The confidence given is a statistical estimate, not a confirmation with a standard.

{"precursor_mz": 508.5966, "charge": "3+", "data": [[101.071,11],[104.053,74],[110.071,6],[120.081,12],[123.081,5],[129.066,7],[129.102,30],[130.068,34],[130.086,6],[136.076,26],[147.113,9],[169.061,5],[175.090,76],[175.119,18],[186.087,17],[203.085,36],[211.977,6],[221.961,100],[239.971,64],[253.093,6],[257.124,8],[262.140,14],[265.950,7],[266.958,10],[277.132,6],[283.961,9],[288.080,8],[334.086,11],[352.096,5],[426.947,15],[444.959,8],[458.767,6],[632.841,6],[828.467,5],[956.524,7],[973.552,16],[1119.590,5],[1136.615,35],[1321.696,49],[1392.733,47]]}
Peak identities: 101.071 imm Q; 104.053 imm M; 129.066 internal AG; 136.076 imm Y; 175.090 a2; 175.119 y1; 186.087 internal GQ; 203.085 b2; 257.124 internal AGQ; 458.767 y8^2; 632.841 y11^2; 828.467 y7-NH3; 956.524 y9-NH3; 973.552 y9; 1119.590 y10-NH3; 1136.615 y10; 1321.696 y12; 1392.733 y13
Best match: MAGQYGASQVTVRR
Estimated confidence: 99%
Chemical formula: C63H106N22O20S
Monoisotopic mass: 1522.7674 Da
Explained intensity: 54%
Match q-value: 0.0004
Protein: Large ribosomal subunit protein uL3 (rplC, P73320)
Protein positions: 162-175
Neutral mass: 1522.768 Da
Residues the ladder does not order: A7-R13

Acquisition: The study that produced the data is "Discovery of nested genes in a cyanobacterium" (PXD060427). Derived from Synechocystis sp. PCC 6803. The study combined ribosome profiling and deep proteomics to identify nested genes in the cyanobacterium Synechocystis sp. PCC 6803. FLAG-tagged proteins, including nested-gene products and their host-gene products, with sfGFP-FLAG as control, were expressed from a rhamnose-inducible plasmid and subjected to anti-FLAG co-immunoprecipitation in triplicate. Sample details: strain: PCC 6803 wild type; material: cells; genotype: wild type carrying rhamnose-inducible FLAG-tagged protein plasmid; medium: CD medium, high-density cultivation; time: 24 h after rhamnose induction; extract: anti-FLAG co-immunoprecipitation eluate. Digestion was done with trypsin. Instrument used: Q Exactive HF. Note that fragments of known charge are reported as if singly charged.